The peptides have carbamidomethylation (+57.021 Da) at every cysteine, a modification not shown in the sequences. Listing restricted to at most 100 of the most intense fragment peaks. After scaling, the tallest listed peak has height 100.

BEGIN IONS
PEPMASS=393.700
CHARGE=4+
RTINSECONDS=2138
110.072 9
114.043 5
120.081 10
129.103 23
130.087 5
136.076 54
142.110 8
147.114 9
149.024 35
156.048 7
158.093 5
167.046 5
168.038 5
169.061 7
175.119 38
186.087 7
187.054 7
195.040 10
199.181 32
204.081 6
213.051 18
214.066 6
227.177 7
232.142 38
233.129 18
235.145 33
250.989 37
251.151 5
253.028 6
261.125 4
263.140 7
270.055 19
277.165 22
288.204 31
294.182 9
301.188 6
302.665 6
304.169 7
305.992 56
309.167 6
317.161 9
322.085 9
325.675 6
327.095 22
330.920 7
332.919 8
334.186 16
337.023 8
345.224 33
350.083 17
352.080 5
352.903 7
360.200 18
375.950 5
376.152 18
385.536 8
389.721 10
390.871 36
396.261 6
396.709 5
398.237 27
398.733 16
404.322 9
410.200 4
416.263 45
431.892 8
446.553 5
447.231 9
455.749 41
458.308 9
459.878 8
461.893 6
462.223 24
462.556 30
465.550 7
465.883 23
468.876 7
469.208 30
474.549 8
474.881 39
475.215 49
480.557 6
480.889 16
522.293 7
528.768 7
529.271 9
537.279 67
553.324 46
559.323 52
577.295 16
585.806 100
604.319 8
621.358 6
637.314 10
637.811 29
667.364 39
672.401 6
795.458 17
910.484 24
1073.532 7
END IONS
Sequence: LQCPYDKNHQIR 0.99
Mods: only the fixed ones; Molecular formula: C67H106N22O20S; Calculated monoisotopic mass: 1570.7674 Da; Matched intensity: 39%; Organism: Homo sapiens; Stretches of unproven order: L1-C3
Ion assignments:
Imm-H 110.072
Imm-Y 136.076
y1-NH3 158.093
y1 175.119
y4²⁺ 277.165
y2 288.204
y7³⁺ 304.169
y5-NH3²⁺ 325.675
y5²⁺ 334.186
int PYD 376.152
y6-NH3²⁺ 389.721
y9³⁺ 390.871
y6²⁺ 398.237
y3 416.263
y7-NH3²⁺ 447.231
y7²⁺ 455.749
y8-NH3²⁺ 528.768
y8²⁺ 537.279
y4 553.324
y9-NH3²⁺ 577.295
y9²⁺ 585.806
y5 667.364
y6 795.458
y7 910.484

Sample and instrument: Sample species: Homo sapiens. Spectra were acquired by HCD fragmentation.